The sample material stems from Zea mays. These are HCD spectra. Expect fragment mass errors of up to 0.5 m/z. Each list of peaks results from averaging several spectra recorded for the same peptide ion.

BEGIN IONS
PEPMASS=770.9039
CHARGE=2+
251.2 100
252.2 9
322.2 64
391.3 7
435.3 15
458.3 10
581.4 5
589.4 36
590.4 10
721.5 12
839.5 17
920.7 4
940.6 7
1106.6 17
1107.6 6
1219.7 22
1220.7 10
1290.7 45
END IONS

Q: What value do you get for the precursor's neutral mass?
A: The m/z less the proton mass (1.00728), all multiplied by 2, is 1539.793 Da.

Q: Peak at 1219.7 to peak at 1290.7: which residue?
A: For a gap of 71.0, the match is alanine (A), with residue mass 71.0.

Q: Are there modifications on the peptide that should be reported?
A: Modifications to report: none.

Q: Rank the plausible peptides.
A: {"LHALEQFLTPDEK": 0.99}

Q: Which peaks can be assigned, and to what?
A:
251.2: b2+
322.2: b3+
391.3: y3+
435.3: b4+
589.4: y5+
590.4: y5+ isotope
839.5: b7+
1106.6: y9+
1107.6: y9+ isotope
1219.7: y10+
1220.7: y10+ isotope
1290.7: y11+

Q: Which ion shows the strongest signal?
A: The peak at m/z 251.2 is b2+: the first 2 residues (LH), charge 1+.

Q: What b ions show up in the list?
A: b2, b3, b4 and b7.